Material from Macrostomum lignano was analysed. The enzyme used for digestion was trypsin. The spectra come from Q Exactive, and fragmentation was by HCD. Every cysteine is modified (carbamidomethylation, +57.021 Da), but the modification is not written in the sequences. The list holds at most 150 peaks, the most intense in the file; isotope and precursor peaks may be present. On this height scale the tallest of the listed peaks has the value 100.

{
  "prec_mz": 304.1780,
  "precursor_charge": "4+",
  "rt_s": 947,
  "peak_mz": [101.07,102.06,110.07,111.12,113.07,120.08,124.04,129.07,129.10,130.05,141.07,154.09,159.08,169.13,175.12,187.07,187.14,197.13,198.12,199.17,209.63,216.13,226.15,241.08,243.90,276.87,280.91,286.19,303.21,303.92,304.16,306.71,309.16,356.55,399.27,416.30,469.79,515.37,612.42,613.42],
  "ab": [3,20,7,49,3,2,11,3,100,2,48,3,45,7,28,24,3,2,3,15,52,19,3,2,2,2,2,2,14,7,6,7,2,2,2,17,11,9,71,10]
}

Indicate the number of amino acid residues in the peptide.
Length: 11 residues.

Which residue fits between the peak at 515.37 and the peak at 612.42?
The peaks are 97.05 apart, matching proline (P) with residue mass 97.05.

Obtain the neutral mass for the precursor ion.
1212.683 Da = 4 × (m/z − 1.00728).

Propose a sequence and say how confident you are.
AGEESKPVLKR, 99%

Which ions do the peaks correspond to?
175.12 y1, 416.30 y3, 515.37 y4, 612.42 y5, 306.71 y5++, 129.07 b2, 286.19 y2-NH3, 399.27 y3-NH3, 469.79 y8-H2O++, 101.07 a2, 102.06 immonium E, 613.42 y5 iso1

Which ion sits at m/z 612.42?
Peak m/z 612.42 -> y5: the last 5 residues (PVLKR), charge 1+.

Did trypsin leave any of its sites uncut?
1 found, after K10.

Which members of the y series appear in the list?
y1, y3, y4 and y5.